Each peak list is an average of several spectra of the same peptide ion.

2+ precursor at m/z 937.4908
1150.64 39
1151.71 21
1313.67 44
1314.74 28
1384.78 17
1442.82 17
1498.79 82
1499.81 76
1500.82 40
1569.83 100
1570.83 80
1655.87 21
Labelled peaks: {"y11": 1150.64, "y11 13C": 1151.71, "y12": 1313.67, "y12 13C": 1314.74, "y13": 1384.78, "y15": 1498.79}
Ranked matches:
* [iTRAQ8plex]-AGGAYTMNTASAVTVR (0.90)
Calculated monoisotopic mass: 1872.9671 Da
Intensity explained: 41%

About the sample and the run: The sample analysed here came from Arabidopsis thaliana. Fragmentation: CID. Fragment tolerance: 0.5 m/z.